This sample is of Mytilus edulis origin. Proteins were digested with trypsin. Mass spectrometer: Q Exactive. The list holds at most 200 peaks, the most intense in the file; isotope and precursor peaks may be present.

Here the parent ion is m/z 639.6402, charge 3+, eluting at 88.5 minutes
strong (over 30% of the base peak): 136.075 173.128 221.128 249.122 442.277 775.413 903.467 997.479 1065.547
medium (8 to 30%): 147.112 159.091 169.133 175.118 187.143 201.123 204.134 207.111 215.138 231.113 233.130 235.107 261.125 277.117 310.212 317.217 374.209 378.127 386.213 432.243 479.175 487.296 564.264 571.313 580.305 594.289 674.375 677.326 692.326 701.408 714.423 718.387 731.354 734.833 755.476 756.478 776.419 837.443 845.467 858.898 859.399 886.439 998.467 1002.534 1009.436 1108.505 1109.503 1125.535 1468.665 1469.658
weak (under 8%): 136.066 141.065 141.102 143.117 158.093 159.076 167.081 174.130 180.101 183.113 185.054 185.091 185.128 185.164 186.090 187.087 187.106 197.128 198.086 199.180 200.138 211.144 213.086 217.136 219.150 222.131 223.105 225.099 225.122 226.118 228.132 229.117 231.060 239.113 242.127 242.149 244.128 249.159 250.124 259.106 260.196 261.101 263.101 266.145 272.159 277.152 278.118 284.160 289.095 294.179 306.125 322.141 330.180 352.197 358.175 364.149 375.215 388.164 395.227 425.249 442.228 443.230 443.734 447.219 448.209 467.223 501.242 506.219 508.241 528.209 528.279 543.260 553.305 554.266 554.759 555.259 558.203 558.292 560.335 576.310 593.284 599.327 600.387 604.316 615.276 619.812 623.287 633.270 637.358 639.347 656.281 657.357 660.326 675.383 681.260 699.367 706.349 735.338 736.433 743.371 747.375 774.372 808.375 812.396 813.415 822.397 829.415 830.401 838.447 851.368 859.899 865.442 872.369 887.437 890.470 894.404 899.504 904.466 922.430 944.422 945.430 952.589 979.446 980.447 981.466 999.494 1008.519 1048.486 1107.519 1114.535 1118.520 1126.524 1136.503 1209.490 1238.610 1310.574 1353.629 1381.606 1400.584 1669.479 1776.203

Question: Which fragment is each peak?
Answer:
147.112 → y1
260.196 → y2
317.217 → y3
432.243 → y4
560.335 → y5
674.375 → y6
837.443 → y7
997.479 → y8
1125.535 → y9
1238.610 → y10
619.812 → y10++
1353.629 → y11
677.326 → y11++
1468.665 → y12
734.833 → y12++
808.375 → y13++
858.898 → y14++
201.123 → b2
564.264 → b5
272.159 → y5-NH3++
657.357 → y6-NH3
979.446 → y8-H2O
1107.519 → y9-H2O
1108.505 → y9-NH3
554.266 → y9-H2O++
554.759 → y9-NH3++
183.113 → b2-H2O
284.160 → b3-H2O
774.372 → b7-H2O
173.128 → a2
364.149 → int. TFD
378.127 → int. FDD
479.175 → int. TFDD
136.075 → immonium Y
174.130 → a2 M+1
555.259 → y9-NH3++ M+1
675.383 → y6 M+1
735.338 → y12++ M+1
838.447 → y7 M+1
859.399 → y14++ M+1
859.899 → y14++ M+2
980.447 → y8-H2O M+1
1109.503 → y9-NH3 M+1
1469.658 → y12 M+1

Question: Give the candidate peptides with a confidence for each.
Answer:
  SITFDDLQC(+57.02)YNKDGIK: very high, 98%
Further peaks fit a co-eluting peptide: M(+15.99)LIYASDVDYHFAGDGK, 3+, precursor 639.96. Ions: y2 204.134, b2 261.125, b3 374.209, y5 447.219, y6 594.289, y8 894.404, y9 1009.436